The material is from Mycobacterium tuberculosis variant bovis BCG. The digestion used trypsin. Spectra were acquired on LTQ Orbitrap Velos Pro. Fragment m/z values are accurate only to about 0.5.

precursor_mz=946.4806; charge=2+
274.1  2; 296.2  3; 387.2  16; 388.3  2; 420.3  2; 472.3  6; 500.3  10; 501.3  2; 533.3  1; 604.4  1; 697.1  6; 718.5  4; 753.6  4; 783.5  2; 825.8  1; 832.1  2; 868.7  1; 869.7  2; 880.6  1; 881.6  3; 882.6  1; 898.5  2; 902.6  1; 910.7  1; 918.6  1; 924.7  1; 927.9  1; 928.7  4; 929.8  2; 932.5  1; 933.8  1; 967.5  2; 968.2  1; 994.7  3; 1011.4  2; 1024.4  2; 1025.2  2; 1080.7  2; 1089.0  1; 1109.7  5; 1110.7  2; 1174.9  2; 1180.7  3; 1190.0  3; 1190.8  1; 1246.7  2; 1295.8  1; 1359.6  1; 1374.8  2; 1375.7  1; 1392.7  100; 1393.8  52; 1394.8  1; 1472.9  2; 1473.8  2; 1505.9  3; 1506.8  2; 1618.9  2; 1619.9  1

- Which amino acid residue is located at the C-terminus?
  Arginine, symbol R.

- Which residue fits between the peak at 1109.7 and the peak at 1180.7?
  The peaks are 71.0 apart, matching alanine (A) with residue mass 71.0.

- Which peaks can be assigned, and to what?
  y(4) (420.3), y(7) (718.5), y(8) (881.6), y(9) (994.7), y(10) (1109.7), y(11) (1180.7), y(13) (1392.7), y(13)^2 (697.1), y(14) (1505.9), y(14)^2 (753.6), b(2) (274.1), b(3) (387.2), b(4) (500.3), b(13) (1472.9), a(4) (472.3), b(3) M+1 (388.3), b(4) M+1 (501.3), y(8) M+1 (882.6), y(10) M+1 (1110.7), y(13) M+1 (1393.8), b(13) M+1 (1473.8), y(14) M+1 (1506.8)

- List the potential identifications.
  - LC[Carbamidomethyl]LIPDADLYNAITSGR, 0.99

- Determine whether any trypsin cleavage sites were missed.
  Zero missed sites.

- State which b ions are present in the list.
  b2, b3, b4 and b13.